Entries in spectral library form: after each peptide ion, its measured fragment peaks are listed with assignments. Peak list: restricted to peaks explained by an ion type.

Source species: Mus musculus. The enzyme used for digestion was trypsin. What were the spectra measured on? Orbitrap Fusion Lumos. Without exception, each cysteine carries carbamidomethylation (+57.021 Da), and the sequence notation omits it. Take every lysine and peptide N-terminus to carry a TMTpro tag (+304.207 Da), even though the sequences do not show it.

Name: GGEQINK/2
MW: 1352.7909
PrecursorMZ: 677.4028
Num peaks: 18
305.214 872 tag ion
315.130 98 internal GEQ
334.241 52 a1
362.235 341 b1
419.257 232 b2
451.319 796 y1
520.304 344 a3
548.299 870 b3
548.334 98 y2-NH3
565.362 999 y2
658.348 42 b4-H2O
761.446 365 a5
789.441 631 b5
806.504 127 y4
875.488 74 a6
903.483 466 b6
935.544 52 y5
992.567 109 y6
Estimated probability: 95%